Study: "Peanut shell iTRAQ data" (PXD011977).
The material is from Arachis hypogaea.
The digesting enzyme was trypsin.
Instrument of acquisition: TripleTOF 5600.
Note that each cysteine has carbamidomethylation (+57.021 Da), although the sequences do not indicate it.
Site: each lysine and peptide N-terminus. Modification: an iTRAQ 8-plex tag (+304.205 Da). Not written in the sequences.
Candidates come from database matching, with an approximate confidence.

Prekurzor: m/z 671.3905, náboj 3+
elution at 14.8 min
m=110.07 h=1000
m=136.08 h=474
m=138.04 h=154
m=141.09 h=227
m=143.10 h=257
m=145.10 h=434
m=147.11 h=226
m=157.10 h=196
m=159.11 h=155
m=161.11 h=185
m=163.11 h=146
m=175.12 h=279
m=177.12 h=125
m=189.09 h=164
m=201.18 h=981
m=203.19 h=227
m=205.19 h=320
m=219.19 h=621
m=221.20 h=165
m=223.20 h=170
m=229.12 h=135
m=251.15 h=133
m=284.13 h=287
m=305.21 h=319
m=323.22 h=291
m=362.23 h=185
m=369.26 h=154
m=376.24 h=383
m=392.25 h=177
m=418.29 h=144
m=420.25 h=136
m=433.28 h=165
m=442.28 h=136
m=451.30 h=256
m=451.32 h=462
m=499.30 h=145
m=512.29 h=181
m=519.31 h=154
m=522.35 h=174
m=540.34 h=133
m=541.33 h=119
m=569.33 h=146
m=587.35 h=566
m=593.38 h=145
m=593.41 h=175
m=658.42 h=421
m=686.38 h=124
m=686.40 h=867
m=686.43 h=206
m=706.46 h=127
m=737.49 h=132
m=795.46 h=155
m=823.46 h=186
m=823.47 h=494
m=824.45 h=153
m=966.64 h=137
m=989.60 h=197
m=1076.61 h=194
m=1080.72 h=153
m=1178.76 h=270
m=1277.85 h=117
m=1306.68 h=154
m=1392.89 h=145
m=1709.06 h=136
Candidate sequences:
1. AGPGVHLSPADIAAK (confidence 99%)
Calculated mass: 2011.1676 Da
Error: -8.9 ppm
Matched intensity: 34%
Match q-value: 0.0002
Assignments: [(110.07, "immonium H"), (305.21, "cleaved tag"), (376.24, "b1"), (433.28, "b2"), (451.32, "y1"), (512.29, "b8 2+"), (522.35, "y2"), (569.33, "b4-H2O"), (587.35, "b4"), (593.38, "y3"), (686.40, "b5"), (706.46, "y4"), (823.47, "b6"), (989.60, "y7"), (1076.61, "y8"), (1306.68, "b11")]